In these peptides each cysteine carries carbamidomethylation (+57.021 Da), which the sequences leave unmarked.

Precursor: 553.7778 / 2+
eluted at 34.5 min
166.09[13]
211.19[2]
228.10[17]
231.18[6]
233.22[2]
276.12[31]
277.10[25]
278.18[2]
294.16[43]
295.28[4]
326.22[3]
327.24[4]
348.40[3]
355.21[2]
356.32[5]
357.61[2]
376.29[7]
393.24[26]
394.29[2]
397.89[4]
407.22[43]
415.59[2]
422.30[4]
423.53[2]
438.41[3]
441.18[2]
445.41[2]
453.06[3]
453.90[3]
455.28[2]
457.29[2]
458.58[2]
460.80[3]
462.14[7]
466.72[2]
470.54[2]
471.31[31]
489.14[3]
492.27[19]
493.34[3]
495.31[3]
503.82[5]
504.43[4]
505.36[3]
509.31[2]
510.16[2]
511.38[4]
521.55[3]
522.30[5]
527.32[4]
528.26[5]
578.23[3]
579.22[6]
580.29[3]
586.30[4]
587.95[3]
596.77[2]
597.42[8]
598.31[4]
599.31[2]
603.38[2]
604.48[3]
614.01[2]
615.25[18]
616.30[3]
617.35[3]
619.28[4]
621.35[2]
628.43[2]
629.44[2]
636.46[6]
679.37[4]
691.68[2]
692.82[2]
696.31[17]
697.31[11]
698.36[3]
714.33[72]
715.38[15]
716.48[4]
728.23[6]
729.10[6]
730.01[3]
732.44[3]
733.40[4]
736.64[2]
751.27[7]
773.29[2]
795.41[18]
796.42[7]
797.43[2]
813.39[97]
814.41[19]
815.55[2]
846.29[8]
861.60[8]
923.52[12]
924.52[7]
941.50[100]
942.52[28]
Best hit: VAGQDGSVVQF
Confidence: 0.99
Elemental formula: C48H75N13O17 | Calculated mass: 1105.5404 Da | Precursor mass error: +0.6 ppm | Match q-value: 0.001 | Observed mass: 1105.541 Da | Stretches of unproven order: V1-G3
Ion assignments: 166.09 y1; 228.10 b3; 276.12 y2-H2O; 294.16 y2; 393.24 y3; 394.29 y3 M+1; 471.31 b5; 492.27 y4; 493.34 y4 M+1; 528.26 b6; 579.22 y5; 580.29 y5 M+1; 615.25 b7; 616.30 b7 M+1; 619.28 y6-NH3; 696.31 b8-H2O; 714.33 b8; 715.38 b8 M+1; 733.40 y7-H2O; 751.27 y7; 795.41 b9-H2O; 813.39 b9; 814.41 b9 M+1; 923.52 b10-H2O; 941.50 b10; 942.52 b10 M+1

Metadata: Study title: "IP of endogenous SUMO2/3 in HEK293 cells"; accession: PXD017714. Sampled organism(s): Homo sapiens. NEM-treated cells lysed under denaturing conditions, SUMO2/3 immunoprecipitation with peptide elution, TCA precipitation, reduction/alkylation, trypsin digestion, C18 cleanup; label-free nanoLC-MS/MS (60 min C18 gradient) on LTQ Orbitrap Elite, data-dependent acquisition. Sample details: strain: HEK293 Flp-In T-REx; material: cells; genotype: tetracycline-inducible BirA*-glucocorticoid receptor (wild type GR); treatment: vehicle (ethanol); time: 2 h; temperature: 37 °C (no heat shock); extract: SUMO2/3 immunoprecipitation. The proteins were cleaved with trypsin. MS2 spectra: CID, acquired on LTQ Orbitrap Elite. Low-resolution MS/MS; allow 0.5 m/z on fragment masses.